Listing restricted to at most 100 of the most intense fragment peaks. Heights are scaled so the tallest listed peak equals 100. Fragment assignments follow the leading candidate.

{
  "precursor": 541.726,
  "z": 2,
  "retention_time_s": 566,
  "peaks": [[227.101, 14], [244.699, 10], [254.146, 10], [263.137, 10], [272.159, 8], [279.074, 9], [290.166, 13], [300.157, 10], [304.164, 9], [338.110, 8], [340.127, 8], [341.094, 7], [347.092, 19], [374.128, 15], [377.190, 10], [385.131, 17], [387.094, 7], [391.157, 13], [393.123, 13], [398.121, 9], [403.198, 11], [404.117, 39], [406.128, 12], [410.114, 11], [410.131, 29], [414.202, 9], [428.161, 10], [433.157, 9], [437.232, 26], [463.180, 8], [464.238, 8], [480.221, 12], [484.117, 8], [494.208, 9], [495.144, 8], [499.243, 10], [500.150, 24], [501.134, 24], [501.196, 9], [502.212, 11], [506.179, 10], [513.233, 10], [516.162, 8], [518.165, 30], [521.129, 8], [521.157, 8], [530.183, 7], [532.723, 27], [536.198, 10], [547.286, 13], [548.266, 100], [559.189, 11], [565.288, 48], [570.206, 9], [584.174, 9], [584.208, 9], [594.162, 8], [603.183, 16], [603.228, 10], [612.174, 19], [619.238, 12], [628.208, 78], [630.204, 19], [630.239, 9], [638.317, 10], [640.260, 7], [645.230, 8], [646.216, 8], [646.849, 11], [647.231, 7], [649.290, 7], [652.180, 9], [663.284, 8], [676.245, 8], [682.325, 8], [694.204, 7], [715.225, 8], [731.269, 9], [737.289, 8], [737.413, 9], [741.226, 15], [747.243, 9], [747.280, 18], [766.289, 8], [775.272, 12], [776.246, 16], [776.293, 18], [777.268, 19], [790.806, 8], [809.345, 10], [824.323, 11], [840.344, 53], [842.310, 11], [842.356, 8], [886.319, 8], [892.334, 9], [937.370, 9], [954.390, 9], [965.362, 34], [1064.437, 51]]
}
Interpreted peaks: y2 +E(+14.02)K = 290.166, y3 +F = 437.232, y4 +Q = 565.288, y6 +C(+57.02)D = 840.344, y7 +N = 954.390, b4 = 518.165, b5 +Q = 646.216, y2-H2O = 272.159, y4-H2O = 547.286, y4-NH3 = 548.266, y5-NH3 = 663.284, y7-NH3 = 937.370, b3-H2O = 385.131, b4-H2O = 500.150, b4-NH3 = 501.134, b5-H2O = 628.208, b6-H2O = 775.272, b6-NH3 = 776.246, p-H2O++ = 532.723, internal-DQF = 391.157, internal-C(+57.02)DQ = 404.117
Candidate: QNC(+57.02)DQFE(+14.02)K 90%
PTMs: carbamidomethylation on C3 and methylation on E7
Calculated mass: 1081.4499 Da
Backbone bonds with an ion: 5 of 7
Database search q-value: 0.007
From protein: Albumin (ALB, P02769)
Taxon: Bos taurus
Observed mass: 1081.437 Da
Stretches of unproven order: C3-D4, E7-K8

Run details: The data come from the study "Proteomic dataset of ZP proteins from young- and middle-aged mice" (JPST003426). Source organism: Mus musculus. The sample: material: zona pellucida from MII oocytes. Protein digestion was performed with trypsin.